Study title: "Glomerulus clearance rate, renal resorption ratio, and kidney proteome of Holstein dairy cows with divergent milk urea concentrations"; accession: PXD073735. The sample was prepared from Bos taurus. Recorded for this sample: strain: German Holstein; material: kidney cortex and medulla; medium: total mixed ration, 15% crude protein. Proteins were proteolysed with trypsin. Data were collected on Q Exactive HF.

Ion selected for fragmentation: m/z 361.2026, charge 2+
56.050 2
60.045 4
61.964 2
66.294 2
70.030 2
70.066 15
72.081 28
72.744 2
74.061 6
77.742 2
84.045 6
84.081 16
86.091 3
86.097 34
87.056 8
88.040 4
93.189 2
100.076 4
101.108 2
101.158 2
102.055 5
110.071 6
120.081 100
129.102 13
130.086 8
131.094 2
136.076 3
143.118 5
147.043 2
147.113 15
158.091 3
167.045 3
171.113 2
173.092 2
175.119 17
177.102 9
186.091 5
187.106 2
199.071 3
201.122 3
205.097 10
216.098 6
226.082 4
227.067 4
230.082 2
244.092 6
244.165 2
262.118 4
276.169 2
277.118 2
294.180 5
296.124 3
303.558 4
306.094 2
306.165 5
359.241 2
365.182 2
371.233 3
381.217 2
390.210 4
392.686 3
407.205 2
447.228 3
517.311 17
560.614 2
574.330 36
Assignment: FGGVSVR, 0.80
Assigned peaks:
  60.045 imm. S
  72.081 imm. V
  120.081 imm. F
  158.091 y1-NH3
  175.119 y1
  177.102 a2
  187.106 internal VS
  205.097 b2
  262.118 b3
  517.311 y5
  574.330 y6